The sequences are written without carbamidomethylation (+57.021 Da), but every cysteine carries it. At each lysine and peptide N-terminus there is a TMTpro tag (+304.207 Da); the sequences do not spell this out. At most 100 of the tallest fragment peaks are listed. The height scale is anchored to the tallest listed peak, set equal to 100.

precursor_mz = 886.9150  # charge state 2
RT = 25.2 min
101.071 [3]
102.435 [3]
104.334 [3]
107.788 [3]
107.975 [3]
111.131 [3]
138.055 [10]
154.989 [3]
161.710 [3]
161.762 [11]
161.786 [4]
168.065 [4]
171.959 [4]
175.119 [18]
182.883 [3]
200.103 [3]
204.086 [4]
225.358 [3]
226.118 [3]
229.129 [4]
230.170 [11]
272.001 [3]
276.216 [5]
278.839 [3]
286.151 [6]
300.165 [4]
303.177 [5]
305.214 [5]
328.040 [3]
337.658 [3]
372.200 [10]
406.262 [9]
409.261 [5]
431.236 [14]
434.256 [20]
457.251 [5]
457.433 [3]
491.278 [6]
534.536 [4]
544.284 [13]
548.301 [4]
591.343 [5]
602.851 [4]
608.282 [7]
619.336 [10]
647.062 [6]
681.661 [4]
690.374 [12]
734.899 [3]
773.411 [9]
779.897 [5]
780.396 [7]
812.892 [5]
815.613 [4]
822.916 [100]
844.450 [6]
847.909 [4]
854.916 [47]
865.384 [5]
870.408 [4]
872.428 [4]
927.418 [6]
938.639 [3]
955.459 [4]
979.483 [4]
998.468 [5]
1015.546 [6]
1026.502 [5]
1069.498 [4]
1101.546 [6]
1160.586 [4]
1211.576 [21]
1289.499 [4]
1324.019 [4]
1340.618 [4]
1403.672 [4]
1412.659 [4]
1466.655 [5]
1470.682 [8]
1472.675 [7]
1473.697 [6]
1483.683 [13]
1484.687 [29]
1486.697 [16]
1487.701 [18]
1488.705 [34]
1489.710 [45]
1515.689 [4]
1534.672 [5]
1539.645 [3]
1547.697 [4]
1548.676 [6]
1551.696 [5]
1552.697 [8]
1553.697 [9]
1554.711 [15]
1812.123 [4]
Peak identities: 101.071: Q immonium, 175.119: y1, 286.151: y2-NH3, 303.177: y2, 305.214: whole tag, 406.262: a1, 434.256: b1, 457.251: y4-CH4SO, 491.278: b2, 544.284: y5-CH4SO, 548.301: b3, 591.343: a4, 608.282: y5, 619.336: b4, 690.374: b5, 773.411: b6-CH4SO, 844.450: b7-CH4SO, 854.916: precursor-CH4SO++, 865.384: y8, 872.428: y9-CH4SO, 979.483: b8, 1101.546: b10-CH4SO
Potential peptides:
  EGGAAM(+15.99)AAGESM(+15.99)AQR (90%)
Modified residues: oxidation on M6 and oxidation on M12
Chemical formula: C63[13C]7H118N20[15N]2O27S2
Theoretical neutral mass: 1771.8154 Da
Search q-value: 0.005
From protein: Oligoribonuclease, mitochondrial (REXO2, Q9Y3B8)
Protein positions: 28-42
Measured neutral mass: 1771.815 Da
Order taken from the database: M6-A7, G9-E10, S11-A13

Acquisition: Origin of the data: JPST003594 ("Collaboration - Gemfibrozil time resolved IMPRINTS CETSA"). Taxonomy: Homo sapiens. Conditions of this sample: strain: PC3; fraction: 18. Digestion protease: trypsin. The instrument was Q Exactive, and the fragmentation method was HCD.